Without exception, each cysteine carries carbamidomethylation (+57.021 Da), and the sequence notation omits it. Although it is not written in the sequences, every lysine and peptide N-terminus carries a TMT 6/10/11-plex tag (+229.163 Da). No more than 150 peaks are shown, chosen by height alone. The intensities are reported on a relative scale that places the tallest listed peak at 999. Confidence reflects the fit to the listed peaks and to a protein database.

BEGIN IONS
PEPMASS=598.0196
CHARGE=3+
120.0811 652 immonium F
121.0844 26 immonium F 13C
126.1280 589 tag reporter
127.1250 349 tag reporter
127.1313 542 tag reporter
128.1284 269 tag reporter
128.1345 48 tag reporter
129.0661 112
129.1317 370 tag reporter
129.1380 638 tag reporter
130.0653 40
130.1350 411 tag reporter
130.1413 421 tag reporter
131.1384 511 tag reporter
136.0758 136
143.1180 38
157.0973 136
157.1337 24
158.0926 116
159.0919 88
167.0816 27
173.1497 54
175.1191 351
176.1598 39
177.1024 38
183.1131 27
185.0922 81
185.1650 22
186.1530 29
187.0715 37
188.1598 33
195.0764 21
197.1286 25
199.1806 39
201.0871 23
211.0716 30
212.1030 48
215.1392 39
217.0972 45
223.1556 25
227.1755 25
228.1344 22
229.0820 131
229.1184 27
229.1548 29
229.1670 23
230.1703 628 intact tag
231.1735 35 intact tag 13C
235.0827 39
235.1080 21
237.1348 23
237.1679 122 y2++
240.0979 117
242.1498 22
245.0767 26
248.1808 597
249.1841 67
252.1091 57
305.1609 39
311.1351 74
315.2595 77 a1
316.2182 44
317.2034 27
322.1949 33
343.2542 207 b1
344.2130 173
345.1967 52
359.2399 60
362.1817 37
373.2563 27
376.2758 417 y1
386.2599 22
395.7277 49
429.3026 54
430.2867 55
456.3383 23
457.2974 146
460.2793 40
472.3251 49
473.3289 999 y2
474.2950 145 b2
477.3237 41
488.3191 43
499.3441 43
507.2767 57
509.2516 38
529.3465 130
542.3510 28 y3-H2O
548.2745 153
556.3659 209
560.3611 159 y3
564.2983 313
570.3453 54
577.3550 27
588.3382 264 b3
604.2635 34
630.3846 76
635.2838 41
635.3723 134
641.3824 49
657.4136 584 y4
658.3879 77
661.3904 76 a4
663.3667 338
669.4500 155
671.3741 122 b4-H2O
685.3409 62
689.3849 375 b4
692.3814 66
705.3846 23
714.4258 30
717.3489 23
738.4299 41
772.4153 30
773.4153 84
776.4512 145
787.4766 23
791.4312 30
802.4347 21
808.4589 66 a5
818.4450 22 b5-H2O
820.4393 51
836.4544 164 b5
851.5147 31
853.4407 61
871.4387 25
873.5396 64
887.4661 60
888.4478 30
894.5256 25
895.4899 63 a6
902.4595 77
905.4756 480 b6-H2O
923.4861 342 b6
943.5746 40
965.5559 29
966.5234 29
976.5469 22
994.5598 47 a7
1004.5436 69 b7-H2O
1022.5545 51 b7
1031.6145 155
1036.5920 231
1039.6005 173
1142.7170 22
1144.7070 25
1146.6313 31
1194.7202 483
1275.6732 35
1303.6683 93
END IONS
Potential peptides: {"IMNTFSVIPSPK": "firm"}
Modifications: only the fixed ones; Calculated monoisotopic mass: 1791.0370 Da; Precursor mass error: -0.0 ppm; Bonds covered: 11 of 11; Precursor neutral mass: 1791.037 Da; Residues whose order the peaks leave open: none

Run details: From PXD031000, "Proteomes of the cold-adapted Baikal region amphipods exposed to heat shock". The sample: organism: Eulimnogammarus cyaneus; material: whole body; mixed conditions: heat shock (24.6 °C, 24 h), control 6 °C before and after exposition, pooled reference. The digesting enzyme was trypsin. Mass spectrometer: Q Exactive. Peaks come from MaxQuant's processed lists, in which most multiply charged fragments are given as 1+.